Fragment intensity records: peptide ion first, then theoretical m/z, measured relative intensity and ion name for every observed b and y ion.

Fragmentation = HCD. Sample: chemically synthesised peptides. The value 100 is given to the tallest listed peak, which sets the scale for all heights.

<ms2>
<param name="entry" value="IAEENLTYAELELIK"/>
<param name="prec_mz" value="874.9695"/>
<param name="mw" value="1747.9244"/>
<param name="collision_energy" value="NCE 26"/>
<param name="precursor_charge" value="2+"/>
<data>
  <pt mz="147.113" relInt="8" ion="y1"/>
  <pt mz="185.128" relInt="24" ion="b2"/>
  <pt mz="260.197" relInt="8" ion="y2"/>
  <pt mz="314.171" relInt="16" ion="b3"/>
  <pt mz="373.281" relInt="10" ion="y3"/>
  <pt mz="443.214" relInt="11" ion="b4"/>
  <pt mz="502.324" relInt="9" ion="y4"/>
  <pt mz="557.257" relInt="18" ion="b5"/>
  <pt mz="615.408" relInt="10" ion="y5"/>
  <pt mz="670.341" relInt="16" ion="b6"/>
  <pt mz="744.450" relInt="16" ion="y6"/>
  <pt mz="771.388" relInt="4" ion="b7"/>
  <pt mz="782.909" relInt="3" ion="y13^2"/>
  <pt mz="815.487" relInt="39" ion="y7"/>
  <pt mz="818.427" relInt="2" ion="y14^2"/>
  <pt mz="934.452" relInt="6" ion="b8"/>
  <pt mz="978.551" relInt="53" ion="y8"/>
  <pt mz="1005.489" relInt="2" ion="b9"/>
  <pt mz="1079.598" relInt="100" ion="y9"/>
  <pt mz="1134.531" relInt="2" ion="b10"/>
  <pt mz="1192.682" relInt="25" ion="y10"/>
  <pt mz="1306.725" relInt="25" ion="y11"/>
  <pt mz="1376.658" relInt="2" ion="b12"/>
  <pt mz="1435.768" relInt="12" ion="y12"/>
  <pt mz="1564.810" relInt="5" ion="y13"/>
  <pt mz="1635.848" relInt="2" ion="y14"/>
</data>
</ms2>

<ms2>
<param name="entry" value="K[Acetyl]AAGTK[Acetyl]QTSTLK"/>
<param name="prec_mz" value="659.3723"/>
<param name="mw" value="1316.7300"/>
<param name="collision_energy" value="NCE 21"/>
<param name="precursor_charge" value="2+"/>
<data>
  <pt mz="147.113" relInt="22" ion="y1"/>
  <pt mz="242.150" relInt="61" ion="b2"/>
  <pt mz="260.197" relInt="4" ion="y2"/>
  <pt mz="313.187" relInt="42" ion="b3"/>
  <pt mz="361.245" relInt="8" ion="y3"/>
  <pt mz="471.256" relInt="6" ion="b5"/>
  <pt mz="538.801" relInt="24" ion="y10^2"/>
  <pt mz="549.324" relInt="8" ion="y5"/>
  <pt mz="641.362" relInt="21" ion="b6"/>
  <pt mz="677.383" relInt="16" ion="y6"/>
  <pt mz="769.420" relInt="5" ion="b7"/>
  <pt mz="847.488" relInt="16" ion="y7"/>
  <pt mz="948.536" relInt="5" ion="y8"/>
  <pt mz="1005.557" relInt="54" ion="y9"/>
  <pt mz="1076.595" relInt="100" ion="y10"/>
  <pt mz="1147.632" relInt="19" ion="y11"/>
  <pt mz="1171.632" relInt="5" ion="b11"/>
</data>
</ms2>

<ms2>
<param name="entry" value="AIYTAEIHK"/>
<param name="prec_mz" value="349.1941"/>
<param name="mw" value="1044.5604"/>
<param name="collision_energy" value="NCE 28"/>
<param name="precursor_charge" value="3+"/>
<data>
  <pt mz="147.113" relInt="26" ion="y1"/>
  <pt mz="185.128" relInt="19" ion="b2"/>
  <pt mz="284.172" relInt="62" ion="y2"/>
  <pt mz="299.171" relInt="3" ion="y5^2"/>
  <pt mz="349.695" relInt="10" ion="y6^2"/>
  <pt mz="397.256" relInt="24" ion="y3"/>
  <pt mz="431.227" relInt="10" ion="y7^2"/>
  <pt mz="526.298" relInt="24" ion="y4"/>
  <pt mz="597.336" relInt="100" ion="y5"/>
  <pt mz="698.383" relInt="85" ion="y6"/>
  <pt mz="861.446" relInt="7" ion="y7"/>
</data>
</ms2>

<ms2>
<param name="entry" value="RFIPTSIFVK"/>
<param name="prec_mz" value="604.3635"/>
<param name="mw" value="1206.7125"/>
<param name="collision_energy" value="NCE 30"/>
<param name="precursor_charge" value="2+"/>
<data>
  <pt mz="147.113" relInt="60" ion="y1"/>
  <pt mz="246.181" relInt="45" ion="y2"/>
  <pt mz="351.700" relInt="2" ion="b6^2"/>
  <pt mz="393.250" relInt="27" ion="y3"/>
  <pt mz="408.242" relInt="14" ion="b7^2"/>
  <pt mz="417.261" relInt="13" ion="b3"/>
  <pt mz="481.777" relInt="13" ion="b8^2"/>
  <pt mz="506.334" relInt="3" ion="y4"/>
  <pt mz="531.311" relInt="2" ion="b9^2"/>
  <pt mz="593.366" relInt="2" ion="y5"/>
  <pt mz="615.361" relInt="4" ion="b5"/>
  <pt mz="702.393" relInt="38" ion="b6"/>
  <pt mz="791.466" relInt="12" ion="y7"/>
  <pt mz="815.477" relInt="96" ion="b7"/>
  <pt mz="904.550" relInt="2" ion="y8"/>
  <pt mz="962.546" relInt="100" ion="b8"/>
  <pt mz="1051.619" relInt="4" ion="y9"/>
  <pt mz="1061.614" relInt="53" ion="b9"/>
</data>
</ms2>

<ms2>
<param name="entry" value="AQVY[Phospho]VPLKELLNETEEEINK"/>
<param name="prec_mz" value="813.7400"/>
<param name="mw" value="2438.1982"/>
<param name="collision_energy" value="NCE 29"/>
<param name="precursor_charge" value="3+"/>
<data>
  <pt mz="147.113" relInt="5" ion="y1"/>
  <pt mz="200.103" relInt="100" ion="b2"/>
  <pt mz="261.156" relInt="22" ion="y2"/>
  <pt mz="299.171" relInt="22" ion="b3"/>
  <pt mz="374.240" relInt="5" ion="y3"/>
  <pt mz="503.282" relInt="9" ion="y4"/>
  <pt mz="542.201" relInt="25" ion="b4"/>
  <pt mz="611.318" relInt="4" ion="b10^2"/>
  <pt mz="632.325" relInt="11" ion="y5"/>
  <pt mz="641.269" relInt="23" ion="b5"/>
  <pt mz="761.368" relInt="14" ion="y6"/>
  <pt mz="794.907" relInt="17" ion="y13^2"/>
  <pt mz="851.449" relInt="4" ion="y14^2"/>
  <pt mz="862.415" relInt="31" ion="y7"/>
  <pt mz="899.975" relInt="87" ion="y15^2"/>
  <pt mz="949.509" relInt="25" ion="y16^2"/>
  <pt mz="991.458" relInt="16" ion="y8"/>
  <pt mz="1071.024" relInt="56" ion="y17^2"/>
  <pt mz="1105.501" relInt="38" ion="y9"/>
  <pt mz="1120.558" relInt="95" ion="y18^2"/>
  <pt mz="1218.585" relInt="19" ion="y10"/>
  <pt mz="1331.669" relInt="4" ion="y11"/>
  <pt mz="1460.712" relInt="4" ion="y12"/>
</data>
</ms2>

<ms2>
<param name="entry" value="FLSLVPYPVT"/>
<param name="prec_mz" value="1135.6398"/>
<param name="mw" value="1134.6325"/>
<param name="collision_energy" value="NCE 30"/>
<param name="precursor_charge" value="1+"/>
<data>
  <pt mz="219.134" relInt="2" ion="y2"/>
  <pt mz="261.160" relInt="9" ion="b2"/>
  <pt mz="316.187" relInt="100" ion="y3"/>
  <pt mz="348.192" relInt="14" ion="b3"/>
  <pt mz="461.276" relInt="7" ion="b4"/>
  <pt mz="479.250" relInt="9" ion="y4"/>
  <pt mz="560.344" relInt="3" ion="b5"/>
  <pt mz="576.303" relInt="30" ion="y5"/>
  <pt mz="657.397" relInt="2" ion="b6"/>
</data>
</ms2>

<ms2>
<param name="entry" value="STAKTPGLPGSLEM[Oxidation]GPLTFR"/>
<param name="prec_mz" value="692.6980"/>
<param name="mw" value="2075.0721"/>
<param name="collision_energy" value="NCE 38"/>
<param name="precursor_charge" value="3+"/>
<data>
  <pt mz="175.119" relInt="34" ion="y1"/>
  <pt mz="189.087" relInt="11" ion="b2"/>
  <pt mz="317.190" relInt="5" ion="y5^2"/>
  <pt mz="322.187" relInt="28" ion="y2"/>
  <pt mz="388.219" relInt="10" ion="b4"/>
  <pt mz="423.235" relInt="28" ion="y3"/>
  <pt mz="489.267" relInt="28" ion="b5"/>
  <pt mz="536.319" relInt="12" ion="y4"/>
  <pt mz="620.333" relInt="2" ion="b13^2"/>
  <pt mz="633.372" relInt="46" ion="y5"/>
  <pt mz="643.341" relInt="17" ion="b7"/>
  <pt mz="660.834" relInt="12" ion="y12^2"/>
  <pt mz="690.393" relInt="100" ion="y6"/>
  <pt mz="756.425" relInt="53" ion="b8"/>
  <pt mz="827.429" relInt="2" ion="b17^2"/>
  <pt mz="837.429" relInt="34" ion="y7"/>
  <pt mz="966.471" relInt="23" ion="y8"/>
  <pt mz="997.531" relInt="7" ion="b11"/>
  <pt mz="1079.555" relInt="2" ion="y9"/>
  <pt mz="1166.587" relInt="3" ion="y10"/>
  <pt mz="1223.609" relInt="9" ion="y11"/>
  <pt mz="1239.658" relInt="3" ion="b13"/>
  <pt mz="1320.662" relInt="3" ion="y12"/>
</data>
</ms2>

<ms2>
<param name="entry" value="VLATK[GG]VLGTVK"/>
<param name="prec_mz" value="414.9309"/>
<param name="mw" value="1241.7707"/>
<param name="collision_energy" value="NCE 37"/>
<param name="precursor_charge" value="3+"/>
<data>
  <pt mz="147.113" relInt="75" ion="y1"/>
  <pt mz="213.160" relInt="67" ion="b2"/>
  <pt mz="246.181" relInt="48" ion="y2"/>
  <pt mz="259.171" relInt="1" ion="y5^2"/>
  <pt mz="284.197" relInt="9" ion="b3"/>
  <pt mz="347.229" relInt="19" ion="y3"/>
  <pt mz="385.245" relInt="3" ion="b4"/>
  <pt mz="404.250" relInt="100" ion="y4"/>
  <pt mz="429.774" relInt="6" ion="y7^2"/>
  <pt mz="480.298" relInt="7" ion="y8^2"/>
  <pt mz="517.334" relInt="98" ion="y5"/>
  <pt mz="616.403" relInt="75" ion="y6"/>
  <pt mz="627.382" relInt="6" ion="b5"/>
  <pt mz="858.541" relInt="11" ion="y7"/>
  <pt mz="959.588" relInt="5" ion="y8"/>
  <pt mz="1030.625" relInt="2" ion="y9"/>
</data>
</ms2>

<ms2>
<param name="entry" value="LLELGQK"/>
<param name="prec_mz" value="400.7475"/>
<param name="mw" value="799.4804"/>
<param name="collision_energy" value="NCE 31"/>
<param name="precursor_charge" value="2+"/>
<data>
  <pt mz="147.113" relInt="14" ion="y1"/>
  <pt mz="227.175" relInt="24" ion="b2"/>
  <pt mz="275.171" relInt="11" ion="y2"/>
  <pt mz="332.193" relInt="33" ion="y3"/>
  <pt mz="356.218" relInt="6" ion="b3"/>
  <pt mz="445.277" relInt="41" ion="y4"/>
  <pt mz="574.320" relInt="100" ion="y5"/>
  <pt mz="687.404" relInt="64" ion="y6"/>
</data>
</ms2>

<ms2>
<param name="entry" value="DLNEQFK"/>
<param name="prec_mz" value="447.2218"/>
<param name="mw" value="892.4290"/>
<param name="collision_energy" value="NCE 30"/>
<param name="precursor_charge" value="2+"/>
<data>
  <pt mz="147.113" relInt="16" ion="y1"/>
  <pt mz="229.118" relInt="21" ion="b2"/>
  <pt mz="294.181" relInt="19" ion="y2"/>
  <pt mz="343.161" relInt="2" ion="b3"/>
  <pt mz="422.240" relInt="10" ion="y3"/>
  <pt mz="472.204" relInt="2" ion="b4"/>
  <pt mz="551.282" relInt="19" ion="y4"/>
  <pt mz="665.325" relInt="100" ion="y5"/>
  <pt mz="778.409" relInt="2" ion="y6"/>
</data>
</ms2>

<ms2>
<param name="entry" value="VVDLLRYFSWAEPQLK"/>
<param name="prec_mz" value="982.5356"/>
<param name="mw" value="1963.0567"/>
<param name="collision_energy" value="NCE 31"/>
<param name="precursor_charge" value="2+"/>
<data>
  <pt mz="147.113" relInt="13" ion="y1"/>
  <pt mz="199.144" relInt="1" ion="b2"/>
  <pt mz="260.197" relInt="21" ion="y2"/>
  <pt mz="314.171" relInt="5" ion="b3"/>
  <pt mz="388.255" relInt="4" ion="y3"/>
  <pt mz="427.255" relInt="2" ion="b4"/>
  <pt mz="485.308" relInt="100" ion="y4"/>
  <pt mz="614.351" relInt="8" ion="y5"/>
  <pt mz="640.345" relInt="1" ion="b10^2"/>
  <pt mz="675.864" relInt="2" ion="b11^2"/>
  <pt mz="685.388" relInt="7" ion="y6"/>
  <pt mz="696.440" relInt="5" ion="b6"/>
  <pt mz="740.385" relInt="1" ion="b12^2"/>
  <pt mz="769.412" relInt="1" ion="y12^2"/>
  <pt mz="825.954" relInt="17" ion="y13^2"/>
  <pt mz="859.504" relInt="4" ion="b7"/>
  <pt mz="871.467" relInt="2" ion="y7"/>
  <pt mz="883.467" relInt="2" ion="y14^2"/>
  <pt mz="958.499" relInt="7" ion="y8"/>
  <pt mz="1006.572" relInt="11" ion="b8"/>
  <pt mz="1093.604" relInt="10" ion="b9"/>
  <pt mz="1105.568" relInt="2" ion="y9"/>
  <pt mz="1268.631" relInt="2" ion="y10"/>
  <pt mz="1279.683" relInt="13" ion="b10"/>
  <pt mz="1350.720" relInt="14" ion="b11"/>
  <pt mz="1479.763" relInt="69" ion="b12"/>
  <pt mz="1704.874" relInt="4" ion="b14"/>
</data>
</ms2>